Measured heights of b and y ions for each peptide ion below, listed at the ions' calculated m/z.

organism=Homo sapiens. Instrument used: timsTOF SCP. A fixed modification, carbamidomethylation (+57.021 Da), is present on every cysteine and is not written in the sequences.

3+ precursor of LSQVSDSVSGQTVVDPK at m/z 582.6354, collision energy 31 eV
244.166 49 y2
393.721 100 y7++
458.261 36 y4
557.329 44 y5
630.309 17 b6
658.377 60 y6
930.489 63 y9

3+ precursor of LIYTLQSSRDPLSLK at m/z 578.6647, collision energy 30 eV
227.175 35 b2
260.197 33 y2
347.229 30 y3
491.286 32 b4
531.801 63 b9++
557.366 77 y5
565.812 62 y10++
622.354 50 y11++
672.878 4 y12++
754.409 100 y13++
794.441 28 b14++
828.494 20 y7
906.493 25 b8
915.526 42 y8

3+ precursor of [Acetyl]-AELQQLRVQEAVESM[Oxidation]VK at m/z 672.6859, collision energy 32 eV
243.098 67 b2
356.182 84 b3
441.246 54 b7++
480.249 60 y4
484.240 32 b4
490.780 59 b8++
609.291 74 y5
612.299 46 b5
619.330 65 b10++
646.337 43 y11++
702.879 38 y12++
708.360 29 y6
725.383 36 b6
766.909 56 y13++
779.397 27 y7
830.938 100 y14++
881.484 13 b7
887.480 89 y15++
908.439 38 y8
952.001 33 y16++
980.552 24 b8
1036.498 24 y9
1135.566 37 y10
1308.691 24 b11

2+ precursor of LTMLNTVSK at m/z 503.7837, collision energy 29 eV
234.145 53 y2
333.213 36 y3
346.180 65 b3
434.261 57 y4
548.304 60 y5
573.307 37 b5
661.388 91 y6
674.354 55 b6
792.428 100 y7
893.476 39 y8

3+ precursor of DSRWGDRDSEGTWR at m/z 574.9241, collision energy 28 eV
359.167 50 b3
361.198 43 y2
462.246 62 y3
494.715 81 b8++
503.739 100 y8++
519.267 28 y4
545.247 6 b4
681.787 77 b12++
682.803 46 y11++
717.295 47 b6
735.342 26 y6
850.369 38 y7

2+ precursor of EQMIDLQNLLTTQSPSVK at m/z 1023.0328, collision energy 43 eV
246.181 62 y2
333.213 40 y3
389.149 29 b3
430.266 33 y4
502.233 29 b4
517.298 36 y5
617.260 33 b5
645.357 26 y6
730.344 9 b6
746.404 100 y7
847.452 29 y8
858.403 25 b7
960.536 23 y9
972.445 8 b8
1073.620 31 y10
1085.530 38 b9
1187.663 15 y11
1198.614 10 b10